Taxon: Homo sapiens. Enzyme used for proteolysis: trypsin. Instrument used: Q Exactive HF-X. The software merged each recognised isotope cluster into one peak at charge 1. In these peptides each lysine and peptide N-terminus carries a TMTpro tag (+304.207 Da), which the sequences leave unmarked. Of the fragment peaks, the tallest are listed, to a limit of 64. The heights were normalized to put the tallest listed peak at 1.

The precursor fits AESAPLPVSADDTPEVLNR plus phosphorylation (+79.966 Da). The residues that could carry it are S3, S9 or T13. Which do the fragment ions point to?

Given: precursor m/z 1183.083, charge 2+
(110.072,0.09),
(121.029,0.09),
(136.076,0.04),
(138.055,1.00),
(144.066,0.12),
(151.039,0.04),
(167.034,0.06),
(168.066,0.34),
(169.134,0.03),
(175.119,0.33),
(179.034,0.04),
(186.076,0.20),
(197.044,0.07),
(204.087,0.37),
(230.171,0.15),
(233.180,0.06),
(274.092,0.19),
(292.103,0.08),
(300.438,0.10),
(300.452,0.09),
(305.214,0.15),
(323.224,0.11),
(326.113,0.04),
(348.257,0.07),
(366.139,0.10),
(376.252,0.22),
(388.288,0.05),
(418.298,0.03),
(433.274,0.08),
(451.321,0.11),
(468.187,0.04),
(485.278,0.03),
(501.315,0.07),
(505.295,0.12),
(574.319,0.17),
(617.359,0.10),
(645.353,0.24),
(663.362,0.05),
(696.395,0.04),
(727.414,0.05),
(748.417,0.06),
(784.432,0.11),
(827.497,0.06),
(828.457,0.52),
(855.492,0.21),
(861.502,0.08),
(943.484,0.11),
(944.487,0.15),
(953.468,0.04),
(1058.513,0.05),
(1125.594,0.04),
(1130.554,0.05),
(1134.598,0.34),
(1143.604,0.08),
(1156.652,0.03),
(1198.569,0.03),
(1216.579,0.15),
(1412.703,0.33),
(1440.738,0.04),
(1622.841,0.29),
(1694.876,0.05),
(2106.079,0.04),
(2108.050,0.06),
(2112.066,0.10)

Checked against y11 at 1216.579, y13 at 1412.703 and y15 at 1622.841: S3 fits, no fit for S9. y7 at 828.457, y13 at 1412.703 and y15 at 1622.841 will fit S3 but will not fit T13. The modification resides on S3; written in full, AES(+79.97)APLPVSADDTPEVLNR.

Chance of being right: 0.99
Identified fragments: y1 +R = 175.119 | y4 +VLN = 501.315 | y6 +PE = 727.414 | y7 +T = 828.457 | y8 +D = 943.484 | y9 +D = 1058.513 | y11 +SA = 1216.579 | y13 +PV = 1412.703 | y15 +PL = 1622.841 | b1 +A = 376.252 | b2 +E = 505.295 | b6 = 953.468 | y11-H2O = 1198.569 | b3-H3PO4 = 574.319 | b4-H3PO4 = 645.353 | b6-H3PO4 = 855.492 | a1 = 348.257 | intact tag = 305.214